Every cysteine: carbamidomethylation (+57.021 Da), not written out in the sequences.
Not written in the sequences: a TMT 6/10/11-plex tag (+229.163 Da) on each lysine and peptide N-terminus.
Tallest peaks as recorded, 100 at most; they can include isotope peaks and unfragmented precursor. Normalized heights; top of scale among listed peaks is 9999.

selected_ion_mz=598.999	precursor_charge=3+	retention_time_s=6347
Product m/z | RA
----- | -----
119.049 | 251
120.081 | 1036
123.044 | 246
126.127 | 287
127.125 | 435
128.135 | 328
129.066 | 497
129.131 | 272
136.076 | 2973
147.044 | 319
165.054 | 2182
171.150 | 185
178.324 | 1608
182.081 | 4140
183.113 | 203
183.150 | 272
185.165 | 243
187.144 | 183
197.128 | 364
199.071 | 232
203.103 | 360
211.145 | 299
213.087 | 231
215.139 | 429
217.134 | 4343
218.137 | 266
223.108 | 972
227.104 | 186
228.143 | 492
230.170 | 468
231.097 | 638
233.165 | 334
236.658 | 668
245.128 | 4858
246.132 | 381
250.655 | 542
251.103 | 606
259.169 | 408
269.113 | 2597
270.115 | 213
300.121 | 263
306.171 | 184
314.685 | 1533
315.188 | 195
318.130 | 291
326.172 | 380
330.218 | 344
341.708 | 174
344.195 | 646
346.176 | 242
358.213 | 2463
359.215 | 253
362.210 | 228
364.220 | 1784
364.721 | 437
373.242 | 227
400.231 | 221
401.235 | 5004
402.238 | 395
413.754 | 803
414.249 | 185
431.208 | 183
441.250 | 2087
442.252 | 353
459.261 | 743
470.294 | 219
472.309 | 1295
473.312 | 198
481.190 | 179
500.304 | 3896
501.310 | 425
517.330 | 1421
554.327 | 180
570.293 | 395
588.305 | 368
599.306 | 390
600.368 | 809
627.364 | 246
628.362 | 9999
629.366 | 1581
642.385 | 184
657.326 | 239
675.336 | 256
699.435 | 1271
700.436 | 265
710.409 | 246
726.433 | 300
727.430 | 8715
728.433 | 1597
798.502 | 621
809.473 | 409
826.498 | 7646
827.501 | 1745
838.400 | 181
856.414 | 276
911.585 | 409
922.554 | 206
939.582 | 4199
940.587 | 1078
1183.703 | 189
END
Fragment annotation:
628.362: b4
727.430: b5
826.498: b6
401.235: b2
245.128: int PF
217.134: int PF-CO
939.582: b7
182.081: y1
500.304: b3
136.076: immonium Y
269.113: y2
358.213: int IPF
827.501: b6 iso1
728.433: b5 iso1
629.366: b4 iso1
472.309: a3
699.435: a5
940.587: b7 iso1
120.081: immonium F
600.368: a4
459.261: int PFLT
344.195: int FLT-H2O
231.097: int TE
798.502: a6
251.103: y2-H2O
230.170: whole tag
127.125: tag reporter
215.139: int LT
501.310: b3 iso1
809.473: b6-NH3
911.585: a7
402.238: b2 iso1
246.132: int PF iso1
588.305: int PFLTE
197.128: int LT-H2O
203.103: int TE-CO
128.135: tag reporter
211.145: int IP
318.130: int TES
126.127: tag reporter
856.414: y7
129.131: tag reporter
183.150: int IP-CO
218.137: int PF-CO iso1
700.436: a5 iso1
300.121: int TES-H2O
675.336: int PFLTES
359.215: int IPF iso1
710.409: b5-NH3
213.087: int TE-H2O
362.210: int FLT
373.242: a2
270.115: y2 iso1
922.554: b7-NH3
473.312: a3 iso1
1183.703: b9
187.144: int LT-CO
838.400: y7-H2O
481.190: y4-H2O
Putative peptide: GNVQVVIPFLTESY (high)
Modified residues: only the fixed ones | Formula: C81[13C]4H132N17[15N]O24 | Share of listed intensity explained: 79% | Neutral mass: 1793.975 Da | Specificity: one end was not made by the enzyme | Residues the ladder does not order: G1-N2, P8-F9, L10-E12

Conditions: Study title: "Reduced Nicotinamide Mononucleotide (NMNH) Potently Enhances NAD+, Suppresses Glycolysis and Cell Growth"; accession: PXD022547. The sample is from Homo sapiens. Experimental condition: material: cultured cells. Proteins were proteolysed with trypsin. Fragmentation by HCD; spectra measured on Orbitrap Fusion Lumos.